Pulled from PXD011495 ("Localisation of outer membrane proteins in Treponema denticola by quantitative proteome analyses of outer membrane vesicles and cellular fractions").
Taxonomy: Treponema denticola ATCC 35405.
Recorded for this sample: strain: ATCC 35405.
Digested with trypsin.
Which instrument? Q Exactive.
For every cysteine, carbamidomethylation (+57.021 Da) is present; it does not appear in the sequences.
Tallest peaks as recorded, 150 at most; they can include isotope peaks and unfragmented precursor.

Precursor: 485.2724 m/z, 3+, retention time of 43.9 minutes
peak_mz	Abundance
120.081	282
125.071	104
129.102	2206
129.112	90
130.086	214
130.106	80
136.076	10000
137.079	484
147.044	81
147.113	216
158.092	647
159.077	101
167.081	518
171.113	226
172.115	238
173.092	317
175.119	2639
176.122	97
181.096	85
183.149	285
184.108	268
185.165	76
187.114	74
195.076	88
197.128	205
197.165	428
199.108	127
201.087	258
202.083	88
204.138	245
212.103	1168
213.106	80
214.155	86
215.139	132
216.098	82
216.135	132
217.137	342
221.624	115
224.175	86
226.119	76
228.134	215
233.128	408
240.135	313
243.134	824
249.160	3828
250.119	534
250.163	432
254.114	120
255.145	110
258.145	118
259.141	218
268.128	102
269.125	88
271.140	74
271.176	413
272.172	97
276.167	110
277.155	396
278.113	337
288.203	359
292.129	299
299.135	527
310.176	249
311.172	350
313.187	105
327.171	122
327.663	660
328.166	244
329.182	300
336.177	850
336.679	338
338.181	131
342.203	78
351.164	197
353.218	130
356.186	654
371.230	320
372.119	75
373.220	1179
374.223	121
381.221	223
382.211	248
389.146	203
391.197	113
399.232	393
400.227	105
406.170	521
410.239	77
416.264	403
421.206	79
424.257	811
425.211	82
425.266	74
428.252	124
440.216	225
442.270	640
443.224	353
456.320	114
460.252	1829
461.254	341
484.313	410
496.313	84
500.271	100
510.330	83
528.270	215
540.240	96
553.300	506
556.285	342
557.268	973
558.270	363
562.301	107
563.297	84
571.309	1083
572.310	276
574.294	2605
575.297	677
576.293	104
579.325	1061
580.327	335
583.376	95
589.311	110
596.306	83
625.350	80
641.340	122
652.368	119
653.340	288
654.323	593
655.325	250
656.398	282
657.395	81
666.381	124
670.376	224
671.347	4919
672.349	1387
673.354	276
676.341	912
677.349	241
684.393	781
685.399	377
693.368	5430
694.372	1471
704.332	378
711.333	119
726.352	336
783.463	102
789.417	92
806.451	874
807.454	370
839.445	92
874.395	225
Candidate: AEKIELVPNSPTR (0.99)
Mods: none
Chemical formula: C63H108N18O21
Calculated monoisotopic mass: 1452.7936 Da
Precursor error: +1.2 ppm
Explained intensity: 41%
Backbone bonds with an ion: 11 of 12
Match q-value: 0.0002
Observed mass: 1452.795 Da
Labelled peaks:
m/z 175.119: y1
m/z 276.167: y2
m/z 373.220: y3
m/z 187.114: y3²⁺
m/z 460.252: y4
m/z 574.294: y5
m/z 671.347: y6
m/z 336.177: y6²⁺
m/z 201.087: b2
m/z 329.182: b3
m/z 442.270: b4
m/z 571.309: b5
m/z 684.393: b6
m/z 783.463: b7
m/z 158.092: y1-NH3
m/z 259.141: y2-NH3
m/z 443.224: y4-NH3
m/z 221.624: y4-H2O²⁺
m/z 556.285: y5-H2O
m/z 557.268: y5-NH3
m/z 653.340: y6-H2O
m/z 654.323: y6-NH3
m/z 327.171: y6-H2O²⁺
m/z 327.663: y6-NH3²⁺
m/z 311.172: b3-H2O
m/z 424.257: b4-H2O
m/z 553.300: b5-H2O
m/z 277.155: b5-H2O²⁺
m/z 666.381: b6-H2O
m/z 173.092: a2
m/z 656.398: a6
m/z 299.135: int PNS
m/z 342.203: int ELV
m/z 353.218: int EKI-H2O
m/z 371.230: int EKI
m/z 484.313: int KIEL
m/z 500.271: int EKIE
m/z 129.112: Imm-R
m/z 176.122: y1+i
m/z 328.166: y6-NH3²⁺+i
m/z 336.679: y6²⁺+i
m/z 374.223: y3+i
m/z 461.254: y4+i
m/z 558.270: y5-NH3+i
m/z 572.310: b5+i
m/z 575.297: y5+i
m/z 655.325: y6-NH3+i
m/z 657.395: a6+i
m/z 672.349: y6+i
m/z 673.354: y6+2i
m/z 685.399: b6+i
Another precursor seems to contribute: YINYQLR, charge 2, m/z 485.26; its peaks: y2 288.203, b3 391.197, y3 416.264, y4 579.325, y5 693.368, y6 806.451